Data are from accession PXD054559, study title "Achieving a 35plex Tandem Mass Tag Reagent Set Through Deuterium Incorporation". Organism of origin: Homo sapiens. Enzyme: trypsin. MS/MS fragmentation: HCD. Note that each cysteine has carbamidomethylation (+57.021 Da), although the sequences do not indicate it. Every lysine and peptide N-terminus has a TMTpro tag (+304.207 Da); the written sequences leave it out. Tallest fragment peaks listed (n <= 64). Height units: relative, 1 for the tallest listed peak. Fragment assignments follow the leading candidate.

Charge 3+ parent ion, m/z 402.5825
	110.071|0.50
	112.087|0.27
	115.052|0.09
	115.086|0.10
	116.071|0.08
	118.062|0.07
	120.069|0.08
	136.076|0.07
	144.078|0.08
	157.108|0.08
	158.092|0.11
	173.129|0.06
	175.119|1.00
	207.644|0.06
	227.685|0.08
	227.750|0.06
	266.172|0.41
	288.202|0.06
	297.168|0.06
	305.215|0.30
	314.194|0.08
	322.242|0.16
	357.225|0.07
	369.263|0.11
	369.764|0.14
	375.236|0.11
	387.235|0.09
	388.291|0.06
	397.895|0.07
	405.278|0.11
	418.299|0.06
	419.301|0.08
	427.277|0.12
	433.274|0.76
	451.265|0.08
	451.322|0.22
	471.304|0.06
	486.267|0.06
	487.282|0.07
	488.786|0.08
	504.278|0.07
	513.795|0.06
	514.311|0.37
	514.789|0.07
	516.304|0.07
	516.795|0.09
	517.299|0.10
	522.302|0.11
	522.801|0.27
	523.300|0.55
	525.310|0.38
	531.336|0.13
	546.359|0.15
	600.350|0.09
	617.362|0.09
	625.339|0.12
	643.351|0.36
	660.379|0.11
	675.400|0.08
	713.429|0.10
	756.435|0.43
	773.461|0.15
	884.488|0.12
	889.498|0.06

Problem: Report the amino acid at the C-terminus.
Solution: R, arginine.

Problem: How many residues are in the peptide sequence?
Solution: Number of residues: 7.

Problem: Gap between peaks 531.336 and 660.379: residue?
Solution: The spacing of 129.043 matches glutamate (E), whose residue mass is 129.043.

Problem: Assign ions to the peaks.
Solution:
mz,ion
175.119,y(1)
433.274,b(1)
756.435,y(6)-NH3
266.172,y(4)^2
514.311,y(4)-NH3
643.351,y(5)-NH3
305.215,intact tag
112.087,Imm-R-NH3
546.359,b(2)
773.461,y(6)
531.336,y(4)
427.277,y(3)-NH3
158.092,y(1)-NH3
405.278,a(1)
660.379,y(5)
387.235,y(6)^2
675.400,b(3)
314.194,y(2)-NH3
157.108,y(1)-H2O
357.225,SLR internal
486.267,ESLR internal

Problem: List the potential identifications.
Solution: QLESLRR
Estimated probability: 0.90

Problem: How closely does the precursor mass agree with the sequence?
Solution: The computed m/z is 402.5810; the error is therefore +3.7 ppm.

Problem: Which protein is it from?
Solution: Mini-chromosome maintenance complex-binding protein (MCMBP, Q9BTE3), residues 622 to 628.

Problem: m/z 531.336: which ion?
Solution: That peak, m/z 531.336, is y(4): the last 4 residues (SLRR), charge 1+.